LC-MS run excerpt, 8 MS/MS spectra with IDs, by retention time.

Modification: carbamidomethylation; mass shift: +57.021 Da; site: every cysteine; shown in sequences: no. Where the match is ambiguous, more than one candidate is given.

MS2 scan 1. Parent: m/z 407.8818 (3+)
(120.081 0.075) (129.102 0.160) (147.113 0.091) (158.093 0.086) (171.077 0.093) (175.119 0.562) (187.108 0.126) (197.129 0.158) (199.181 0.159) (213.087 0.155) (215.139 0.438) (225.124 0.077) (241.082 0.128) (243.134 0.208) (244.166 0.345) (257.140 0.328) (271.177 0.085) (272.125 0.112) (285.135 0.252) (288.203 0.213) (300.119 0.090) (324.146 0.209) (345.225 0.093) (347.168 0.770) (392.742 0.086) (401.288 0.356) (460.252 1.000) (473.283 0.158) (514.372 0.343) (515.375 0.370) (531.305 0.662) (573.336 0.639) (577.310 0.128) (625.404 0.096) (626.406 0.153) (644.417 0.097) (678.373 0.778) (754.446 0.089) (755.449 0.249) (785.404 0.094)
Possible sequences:
#1 LWHSPEDIPK (0.90)
Error: +3.8 ppm; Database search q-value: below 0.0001; Residues whose order the peaks leave open: L1-H3, S4-I8
Explained peaks:
147.113,y1 +K
244.166,y2 +P
785.404,y7
129.102,y1-H2O

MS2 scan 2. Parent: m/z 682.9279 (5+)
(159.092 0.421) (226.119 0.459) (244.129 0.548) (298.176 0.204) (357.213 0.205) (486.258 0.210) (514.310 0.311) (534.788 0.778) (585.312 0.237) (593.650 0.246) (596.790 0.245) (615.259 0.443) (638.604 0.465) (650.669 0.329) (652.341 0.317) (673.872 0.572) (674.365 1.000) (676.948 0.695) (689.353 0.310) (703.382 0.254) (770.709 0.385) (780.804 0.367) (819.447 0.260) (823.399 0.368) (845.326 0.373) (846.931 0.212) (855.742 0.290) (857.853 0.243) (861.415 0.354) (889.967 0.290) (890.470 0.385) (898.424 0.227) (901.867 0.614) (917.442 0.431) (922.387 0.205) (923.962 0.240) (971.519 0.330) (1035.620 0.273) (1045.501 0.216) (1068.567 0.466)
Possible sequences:
#1 SGVWEAAQNGTDEGTEGMGKPHSISQELPNKR (0.90)
Error: +2.2 ppm; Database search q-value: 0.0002; Source protein: Ubiquitin-associated protein 2 (Ubap2, A0A8C2MDT5); Residues whose order the peaks leave open: S1-V3, W4-Q8, G10-T11, D12-E13, G14-E16, G17-K20, P21-I24, S25-L28, P29-R32
Explained peaks:
514.310,y4
971.519,y8
703.382,y12²⁺
889.967,y16²⁺
593.650,y16³⁺
689.353,y19³⁺ +GTE
770.709,y21³⁺ +DE
823.399,y23³⁺ +GT
861.415,y24³⁺ +N
244.129,b3 +SGV
226.119,b3-H2O
159.092,W immonium
890.470,y16²⁺+i

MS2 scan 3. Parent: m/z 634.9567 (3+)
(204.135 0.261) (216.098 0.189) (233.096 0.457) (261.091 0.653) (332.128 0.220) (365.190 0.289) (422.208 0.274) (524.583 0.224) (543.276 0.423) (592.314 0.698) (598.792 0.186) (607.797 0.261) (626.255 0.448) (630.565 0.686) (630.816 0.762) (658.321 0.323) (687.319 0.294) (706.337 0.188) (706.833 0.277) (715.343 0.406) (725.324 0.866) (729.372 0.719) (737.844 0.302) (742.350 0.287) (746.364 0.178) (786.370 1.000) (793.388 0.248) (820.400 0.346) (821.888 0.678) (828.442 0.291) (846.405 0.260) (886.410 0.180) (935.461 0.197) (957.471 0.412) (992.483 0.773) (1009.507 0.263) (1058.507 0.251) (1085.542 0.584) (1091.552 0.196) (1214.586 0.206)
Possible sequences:
#1 MEAPTWETHGNLMTER (0.99)
Error: +4.3 ppm; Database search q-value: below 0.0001; Residues whose order the peaks leave open: W6-E7, T8-H9, G10-R16
Explained peaks:
820.400,y7
1058.507,y9 +TH
687.319,y11²⁺ +WE
737.844,y12²⁺ +T
786.370,y13²⁺ +P
524.583,y13³⁺
821.888,y14²⁺ +A
886.410,y15²⁺ +E
261.091,b2 +ME
332.128,b3 +A
233.096,a2
Probable co-eluting peptide: QDENRVPLGVNTEGAEVHGLSMGK (4+), giving y2 204.135, y4 422.208, y6 592.314, y7 729.372, b6 742.350, y8 828.442, b9 1009.507, y11 1085.542, y12 1214.586

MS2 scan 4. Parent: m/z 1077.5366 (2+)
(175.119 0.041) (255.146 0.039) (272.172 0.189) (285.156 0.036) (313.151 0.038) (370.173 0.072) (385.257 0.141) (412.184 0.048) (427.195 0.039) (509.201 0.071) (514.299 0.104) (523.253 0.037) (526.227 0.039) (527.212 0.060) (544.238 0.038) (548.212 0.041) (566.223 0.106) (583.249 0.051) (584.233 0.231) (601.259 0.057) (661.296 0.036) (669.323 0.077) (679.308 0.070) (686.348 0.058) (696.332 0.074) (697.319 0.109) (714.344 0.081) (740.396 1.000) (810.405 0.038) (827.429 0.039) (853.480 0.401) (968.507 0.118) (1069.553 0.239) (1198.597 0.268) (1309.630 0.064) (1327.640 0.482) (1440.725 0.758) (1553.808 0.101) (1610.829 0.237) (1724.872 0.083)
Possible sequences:
#1 SSGPTNGIIEETDIPEELPR (0.99)
Error: +4.6 ppm; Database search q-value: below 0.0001; Source protein: Guanine nucleotide-binding protein-like 3 (Gnl3, A0A9J7F2E1); Residues whose order the peaks leave open: S1-T5, P15-E16
Explained peaks:
175.119,y1 +R
272.172,y2 +P
385.257,y3 +L
514.299,y4 +E
740.396,y6 +PE
853.480,y7 +I
968.507,y8 +D
1069.553,y9 +T
1198.597,y10 +E
1327.640,y11 +E
1440.725,y12 +I
1553.808,y13 +I
1610.829,y14 +G
1724.872,y15 +N
544.238,b6
601.259,b7 +G
714.344,b8 +I
827.429,b9 +I
255.146,y2-NH3
1309.630,y11-H2O
412.184,b5-H2O
526.227,b6-H2O
527.212,b6-NH3
583.249,b7-H2O
584.233,b7-NH3
696.332,b8-H2O
697.319,b8-NH3
810.405,b9-NH3
686.348,a8
285.156,int(NGI)
313.151,int(PTN)
370.173,int(GPTN)

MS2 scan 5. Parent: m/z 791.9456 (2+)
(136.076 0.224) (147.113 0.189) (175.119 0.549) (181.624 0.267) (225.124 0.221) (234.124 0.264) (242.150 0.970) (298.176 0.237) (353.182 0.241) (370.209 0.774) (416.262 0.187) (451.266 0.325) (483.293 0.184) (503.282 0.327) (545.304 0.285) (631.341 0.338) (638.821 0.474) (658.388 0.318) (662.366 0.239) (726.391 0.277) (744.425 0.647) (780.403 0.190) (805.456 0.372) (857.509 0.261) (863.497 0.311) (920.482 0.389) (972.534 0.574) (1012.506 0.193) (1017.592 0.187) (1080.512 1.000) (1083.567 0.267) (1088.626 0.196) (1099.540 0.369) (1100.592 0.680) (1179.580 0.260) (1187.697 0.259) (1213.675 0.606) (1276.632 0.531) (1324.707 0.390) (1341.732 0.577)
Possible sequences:
#1 IQQLQDILQDLQK (0.99)
Error: +2.5 ppm; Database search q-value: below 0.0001; Residues whose order the peaks leave open: I1-Q2, D10-Q12
Explained peaks:
147.113,y1 +K
503.282,y4 +DLQ
631.341,y5 +Q
744.425,y6 +L
857.509,y7 +I
972.534,y8 +D
1100.592,y9 +Q
1213.675,y10 +L
1341.732,y11 +Q
242.150,b2 +IQ
370.209,b3 +Q
483.293,b4 +L
1083.567,y9-NH3
1324.707,y11-NH3
662.366,y11-H2O²⁺
225.124,b2-NH3
353.182,b3-NH3
Probable co-eluting peptide: VHLTPYSVDSPVCDFLELQR (3+), giving y1 175.119, y3 416.262, b4 451.266, y4 545.304, y5 658.388, y6 805.456, y7 920.482, b9 1012.506, y8 1080.512, b10 1099.540, y9 1179.580, y10 1276.632

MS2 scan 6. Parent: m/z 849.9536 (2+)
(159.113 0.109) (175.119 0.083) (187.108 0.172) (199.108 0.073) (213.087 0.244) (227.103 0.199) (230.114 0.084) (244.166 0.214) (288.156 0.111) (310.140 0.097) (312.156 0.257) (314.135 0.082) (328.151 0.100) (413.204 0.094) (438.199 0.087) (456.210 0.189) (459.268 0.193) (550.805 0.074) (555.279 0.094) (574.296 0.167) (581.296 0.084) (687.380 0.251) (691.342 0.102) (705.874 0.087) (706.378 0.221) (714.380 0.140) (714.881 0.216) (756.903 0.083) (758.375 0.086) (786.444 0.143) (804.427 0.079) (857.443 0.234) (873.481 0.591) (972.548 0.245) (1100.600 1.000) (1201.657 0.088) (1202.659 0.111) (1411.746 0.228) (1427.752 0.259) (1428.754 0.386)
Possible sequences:
#1 SVTPDVPGDLDFLVPK (0.90)
Error: +3.0 ppm; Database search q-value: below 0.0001; Residues whose order the peaks leave open: S1-V2, P4-V6, P7-V14, P15-K16
Explained peaks:
244.166,y2 +PK
1100.600,y10
550.805,y10²⁺
1411.746,y13 +PDV
706.378,y13²⁺
756.903,y14²⁺ +T
187.108,b2 +SV
288.156,b3 +T
581.296,b6-H2O
159.113,a2
312.156,int(PDV)
314.135,int(TPD)
413.204,int(VTPD)

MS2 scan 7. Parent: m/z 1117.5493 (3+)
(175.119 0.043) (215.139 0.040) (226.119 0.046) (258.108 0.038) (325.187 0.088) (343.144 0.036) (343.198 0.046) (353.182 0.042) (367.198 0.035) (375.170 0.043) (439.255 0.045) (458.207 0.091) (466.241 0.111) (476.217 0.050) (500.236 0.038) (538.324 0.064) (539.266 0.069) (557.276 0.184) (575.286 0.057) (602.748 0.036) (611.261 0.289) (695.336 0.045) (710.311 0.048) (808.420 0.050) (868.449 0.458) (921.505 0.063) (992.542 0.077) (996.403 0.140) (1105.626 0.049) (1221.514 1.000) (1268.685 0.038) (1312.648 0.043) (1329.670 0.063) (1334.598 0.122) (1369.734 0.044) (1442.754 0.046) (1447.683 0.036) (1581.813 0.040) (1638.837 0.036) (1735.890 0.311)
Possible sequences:
#1 TICTVPIIDVINGNTYEIIPQGGGDEDGYAR (0.90)
Error: +3.7 ppm; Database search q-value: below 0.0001; Source protein: Polypeptide N-acetylgalactosaminyltransferase (I79_011362, G3HKX9); Residues whose order the peaks leave open: T1-I2, P6-E17, P20-Q21, G22-D25, E26-D27, G28-A30
Explained peaks:
175.119,y1 +R
466.241,y4 +GYA
710.311,y6 +ED
996.403,y10
1221.514,y12 +PQ
611.261,y12²⁺
1334.598,y13 +I
1447.683,y14 +I
215.139,b2 +TI
375.170,b3 +C
476.217,b4 +T
575.286,b5 +V
602.748,y12-NH3²⁺
458.207,b4-H2O
557.276,b5-H2O
226.119,int(PQ)
439.255,int(PIID)
538.324,int(PIIDV)
Probable co-eluting peptide: EAGIEPGPDTYLALLNAYAEK (2+), giving b3 258.108, b5 500.236, y6 695.336, y7 808.420, y8 921.505, y9 992.542, y10 1105.626, y11 1268.685, y12 1369.734, y14 1581.813, y15 1638.837, y16 1735.890

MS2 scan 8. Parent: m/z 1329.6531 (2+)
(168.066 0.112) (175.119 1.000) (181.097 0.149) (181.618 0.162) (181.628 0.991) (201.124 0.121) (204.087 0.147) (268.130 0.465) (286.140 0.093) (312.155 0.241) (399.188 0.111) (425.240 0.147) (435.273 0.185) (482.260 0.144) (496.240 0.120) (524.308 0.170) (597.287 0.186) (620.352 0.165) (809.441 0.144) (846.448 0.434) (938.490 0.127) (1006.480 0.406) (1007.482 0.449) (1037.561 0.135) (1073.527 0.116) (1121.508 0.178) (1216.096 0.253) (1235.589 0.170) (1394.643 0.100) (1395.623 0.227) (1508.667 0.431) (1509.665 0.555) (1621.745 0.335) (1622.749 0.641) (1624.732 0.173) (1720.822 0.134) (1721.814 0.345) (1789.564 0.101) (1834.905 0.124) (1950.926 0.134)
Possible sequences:
#1 DLPTSPVDLVINCLDCPENAFLR (0.90)
Error: +3.3 ppm; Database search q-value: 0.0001; Source protein: Enhancer of mRNA-decapping protein 3 (Edc3, G3HEH3); Residues whose order the peaks leave open: D1-L9, N12-L14, P17-E18, N19-A20, F21-L22
Explained peaks:
175.119,y1 +R
435.273,y3 +FL
620.352,y5 +NA
846.448,y7 +PE
1006.480,y8 +C
1121.508,y9 +D
1508.667,y12 +NCL
1621.745,y13 +I
1720.822,y14 +V
938.490,b9
1037.561,b10 +V
496.240,b5-H2O
201.124,a2
268.130,int(PTS-H2O)
286.140,int(PTS)
312.155,int(PVD)
399.188,int(SPVD)
425.240,int(PVDL)
482.260,int(PTSPV)
524.308,int(PVDLV)
597.287,int(PTSPVD)
1007.482,y8+i
1509.665,y12+i
1622.749,y13+i

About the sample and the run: The specimen is from Cricetulus griseus. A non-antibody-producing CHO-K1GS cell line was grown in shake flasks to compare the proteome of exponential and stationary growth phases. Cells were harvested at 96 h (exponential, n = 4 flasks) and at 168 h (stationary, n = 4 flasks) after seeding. Protease for the digest: trypsin. Instrument: Orbitrap Eclipse, HCD.